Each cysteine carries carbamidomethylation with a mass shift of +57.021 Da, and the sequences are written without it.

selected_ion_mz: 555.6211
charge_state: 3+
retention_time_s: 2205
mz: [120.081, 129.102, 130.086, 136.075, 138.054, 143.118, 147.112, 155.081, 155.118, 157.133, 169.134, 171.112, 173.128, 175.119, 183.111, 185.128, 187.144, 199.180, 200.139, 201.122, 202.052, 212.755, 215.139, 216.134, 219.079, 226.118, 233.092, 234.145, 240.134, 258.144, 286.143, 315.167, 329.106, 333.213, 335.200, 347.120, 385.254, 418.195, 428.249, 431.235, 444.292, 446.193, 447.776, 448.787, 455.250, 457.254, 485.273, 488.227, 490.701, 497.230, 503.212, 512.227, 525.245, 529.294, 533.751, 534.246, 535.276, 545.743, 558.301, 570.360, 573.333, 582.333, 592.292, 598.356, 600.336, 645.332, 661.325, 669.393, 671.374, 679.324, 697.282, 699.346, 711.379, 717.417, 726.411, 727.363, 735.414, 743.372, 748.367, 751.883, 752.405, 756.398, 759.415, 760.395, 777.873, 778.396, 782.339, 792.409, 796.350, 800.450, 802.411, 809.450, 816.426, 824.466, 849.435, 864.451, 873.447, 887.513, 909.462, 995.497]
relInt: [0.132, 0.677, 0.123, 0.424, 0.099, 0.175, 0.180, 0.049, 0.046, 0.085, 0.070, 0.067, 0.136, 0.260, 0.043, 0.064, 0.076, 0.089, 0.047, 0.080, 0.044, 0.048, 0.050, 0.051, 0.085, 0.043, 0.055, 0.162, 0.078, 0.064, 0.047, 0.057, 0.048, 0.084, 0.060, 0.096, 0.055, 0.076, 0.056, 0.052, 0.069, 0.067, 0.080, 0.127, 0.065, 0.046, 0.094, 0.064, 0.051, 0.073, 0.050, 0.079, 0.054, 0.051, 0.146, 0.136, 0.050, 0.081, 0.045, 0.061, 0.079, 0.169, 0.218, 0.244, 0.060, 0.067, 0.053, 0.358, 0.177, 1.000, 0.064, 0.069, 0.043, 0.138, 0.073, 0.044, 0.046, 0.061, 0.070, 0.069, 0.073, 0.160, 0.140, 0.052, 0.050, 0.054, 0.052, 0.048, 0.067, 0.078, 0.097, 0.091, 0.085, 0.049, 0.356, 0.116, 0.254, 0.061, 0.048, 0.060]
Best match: KADIGIAM[+15.9949]GISGSDVSK (99%)
Precursor error: -2.2 ppm | Explained intensity: 43% | Bonds covered: 14 of 16 | Source protein: Sodium/potassium-transporting ATPase subunit alpha-2 (Atp1a2, Q6PIE5) | Protein positions: 724-740 | Taxon: Mus musculus | Neutral mass: 1663.841 Da | Residues whose order the peaks leave open: K1-A2, S13-D14
Identified fragments: [(129.102, "y1-H2O"), (130.086, "y1-NH3"), (147.112, "y1"), (183.111, "b2-NH3"), (200.139, "b2"), (216.134, "y2-H2O"), (234.145, "y2"), (240.134, "internal GIS-H2O"), (258.144, "internal GIS"), (315.167, "b3"), (333.213, "y3"), (335.200, "b7(2+)"), (347.120, "internal SGSD"), (428.249, "b4"), (485.273, "b5"), (525.245, "y11-H2O(2+)"), (535.276, "y5"), (570.360, "a6"), (592.292, "y6"), (598.356, "b6"), (669.393, "b7"), (679.324, "y7"), (792.409, "y8"), (809.450, "b9-CH4SO"), (816.426, "b8"), (849.435, "y9"), (873.447, "b9")]
Probable co-eluting peptide: SHDVEEVLPTTPANR (3+, m/z 555.61): y1 175.119, y4 457.254, y5 558.301, b6 697.282, y7 756.398, b7 796.350

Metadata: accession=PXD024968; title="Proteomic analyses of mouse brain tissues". Source species: Mus musculus. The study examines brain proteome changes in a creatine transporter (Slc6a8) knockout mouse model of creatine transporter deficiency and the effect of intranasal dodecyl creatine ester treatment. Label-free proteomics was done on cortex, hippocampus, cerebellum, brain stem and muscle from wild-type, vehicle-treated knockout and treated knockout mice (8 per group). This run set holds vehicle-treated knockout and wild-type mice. Enzyme used for proteolysis: trypsin. Fragmentation was carried out by HCD, with Q Exactive HF as the instrument.